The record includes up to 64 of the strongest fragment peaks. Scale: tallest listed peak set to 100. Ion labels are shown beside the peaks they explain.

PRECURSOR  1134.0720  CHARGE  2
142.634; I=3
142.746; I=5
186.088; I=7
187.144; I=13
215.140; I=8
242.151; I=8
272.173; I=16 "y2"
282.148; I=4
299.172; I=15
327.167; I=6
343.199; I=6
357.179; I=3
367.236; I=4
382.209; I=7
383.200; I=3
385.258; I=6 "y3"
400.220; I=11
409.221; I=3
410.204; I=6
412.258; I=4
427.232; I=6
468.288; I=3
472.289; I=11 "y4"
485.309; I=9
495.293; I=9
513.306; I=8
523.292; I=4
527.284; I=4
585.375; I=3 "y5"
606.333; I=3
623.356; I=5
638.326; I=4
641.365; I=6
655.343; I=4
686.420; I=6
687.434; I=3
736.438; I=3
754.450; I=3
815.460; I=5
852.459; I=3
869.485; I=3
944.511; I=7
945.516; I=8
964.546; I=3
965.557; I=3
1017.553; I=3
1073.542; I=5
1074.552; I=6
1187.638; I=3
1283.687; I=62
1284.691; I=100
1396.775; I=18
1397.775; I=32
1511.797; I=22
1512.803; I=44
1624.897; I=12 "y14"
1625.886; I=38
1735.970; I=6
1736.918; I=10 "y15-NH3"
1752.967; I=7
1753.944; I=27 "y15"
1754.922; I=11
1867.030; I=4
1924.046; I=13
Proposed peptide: (+42.01)-MDPQEMVVKNPYAHISIPR
Reliability: 0.90
Modified residues: acetylation on the N-terminus | Chemical formula: C100H159N27O29S2 | Mass error: +2.5 ppm | Backbone bonds with an ion: 6 of 18 | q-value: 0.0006 | Species: Homo sapiens | Precursor neutral mass: 2266.129 Da

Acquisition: Organism of origin: Homo sapiens. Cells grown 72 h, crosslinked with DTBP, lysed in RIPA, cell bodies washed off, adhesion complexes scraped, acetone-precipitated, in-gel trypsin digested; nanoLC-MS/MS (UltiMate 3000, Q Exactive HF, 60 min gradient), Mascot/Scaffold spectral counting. Experimental condition: material: integrin adhesion complexes from keratinocytes; time: 72 h culture; extract: DTBP-crosslinked integrin adhesion complex isolation, in-gel trypsin digestion. Digestion: trypsin. Run on Q Exactive HF.